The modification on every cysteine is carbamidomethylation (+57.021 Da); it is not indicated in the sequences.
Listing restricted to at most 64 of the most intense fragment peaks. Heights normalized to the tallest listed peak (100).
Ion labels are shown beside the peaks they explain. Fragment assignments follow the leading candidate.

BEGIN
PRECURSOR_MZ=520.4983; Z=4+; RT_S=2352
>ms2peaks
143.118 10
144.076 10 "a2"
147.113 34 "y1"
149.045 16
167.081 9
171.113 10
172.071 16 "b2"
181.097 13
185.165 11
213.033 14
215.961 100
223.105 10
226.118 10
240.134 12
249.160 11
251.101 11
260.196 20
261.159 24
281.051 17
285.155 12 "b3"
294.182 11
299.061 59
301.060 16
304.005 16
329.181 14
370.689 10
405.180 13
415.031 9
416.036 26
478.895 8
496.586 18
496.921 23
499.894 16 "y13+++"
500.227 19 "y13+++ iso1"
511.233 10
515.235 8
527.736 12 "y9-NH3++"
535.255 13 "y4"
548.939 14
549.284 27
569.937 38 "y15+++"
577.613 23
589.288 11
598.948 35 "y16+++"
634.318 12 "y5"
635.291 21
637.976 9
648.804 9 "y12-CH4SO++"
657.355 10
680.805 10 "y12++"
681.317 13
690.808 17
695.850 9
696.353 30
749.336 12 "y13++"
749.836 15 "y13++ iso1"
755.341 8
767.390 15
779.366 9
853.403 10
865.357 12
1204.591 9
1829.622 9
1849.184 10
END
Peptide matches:
1) NGLSPLHM[Oxidation]AAQGDHVECVK (confidence 90%)
Mods: oxidation on M8
Formula: C86H139N27O29S2
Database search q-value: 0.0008
Species: Bos taurus
Neutral mass: 2077.964 Da
Residues whose order the peaks leave open: N1-G2, P5-L6, M8-H14, E16-V18

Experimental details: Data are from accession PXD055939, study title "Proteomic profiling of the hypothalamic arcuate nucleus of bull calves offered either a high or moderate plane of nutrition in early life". The sample analysed here came from Bos taurus. Conditions of this sample: material: hypothalamic arcuate nucleus. Digestion enzyme: trypsin. MS/MS on Q Exactive HF, fragmentation by HCD.